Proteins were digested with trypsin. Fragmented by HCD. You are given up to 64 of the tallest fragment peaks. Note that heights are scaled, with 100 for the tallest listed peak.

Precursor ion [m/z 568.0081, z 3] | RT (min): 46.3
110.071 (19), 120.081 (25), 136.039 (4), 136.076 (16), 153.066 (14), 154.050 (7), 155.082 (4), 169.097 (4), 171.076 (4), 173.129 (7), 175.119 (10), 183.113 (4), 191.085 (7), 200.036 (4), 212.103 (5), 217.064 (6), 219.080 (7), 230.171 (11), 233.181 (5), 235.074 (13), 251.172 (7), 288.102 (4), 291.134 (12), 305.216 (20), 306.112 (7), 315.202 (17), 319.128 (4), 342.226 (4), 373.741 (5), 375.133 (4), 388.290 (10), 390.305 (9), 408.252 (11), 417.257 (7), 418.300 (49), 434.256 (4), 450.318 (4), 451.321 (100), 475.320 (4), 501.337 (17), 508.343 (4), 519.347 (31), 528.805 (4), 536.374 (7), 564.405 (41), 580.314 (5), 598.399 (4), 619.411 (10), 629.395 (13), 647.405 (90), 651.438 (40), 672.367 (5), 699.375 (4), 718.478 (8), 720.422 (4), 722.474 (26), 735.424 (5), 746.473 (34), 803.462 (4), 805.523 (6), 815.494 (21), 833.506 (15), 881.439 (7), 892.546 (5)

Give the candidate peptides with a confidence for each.
(tmtpro)-ITQVSM(ox)ASLK(tmtpro) (confidence 0.99)

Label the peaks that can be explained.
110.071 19 ?
120.081 25 ?
136.039 4 ?
136.076 16 ?
153.066 14 ?
154.050 7 ?
155.082 4 ?
169.097 4 ?
171.076 4 ?
173.129 7 ?
175.119 10 ?
183.113 4 ?
191.085 7 int M(ox)A-CO
200.036 4 ?
212.103 5 ?
217.064 6 int SM(ox)-H2O
219.080 7 int M(ox)A
230.171 11 ?
233.181 5 ?
235.074 13 int SM(ox)
251.172 7 ?
288.102 4 int SM(ox)A-H2O
291.134 12 ?
305.216 20 whole tag
306.112 7 int SM(ox)A
315.202 17 ?
319.128 4 ?
342.226 4 ?
373.741 5 ?
375.133 4 ?
388.290 10 ?
390.305 9 a1
408.252 11 ?
417.257 7 ?
418.300 49 b1
434.256 4 ?
450.318 4 ?
451.321 100 y1
475.320 4 ?
501.337 17 b2-H2O
508.343 4 ?
519.347 31 b2
528.805 4 ?
536.374 7 ?
564.405 41 y2
580.314 5 ?
598.399 4 ?
619.411 10 a3
629.395 13 b3-H2O
647.405 90 b3
651.438 40 y3
672.367 5 ?
699.375 4 ?
718.478 8 a4
720.422 4 ?
722.474 26 y4
735.424 5 ?
746.473 34 b4
803.462 4 ?
805.523 6 ?
815.494 21 b5-H2O
833.506 15 b5
881.439 7 ?
892.546 5 y6-CH4SO

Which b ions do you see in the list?
b1, b2, b3, b4 and b5.

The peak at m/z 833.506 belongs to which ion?
The peak at m/z 833.506 belongs to b5, i.e. the first 5 residues (ITQVS), charge 1+.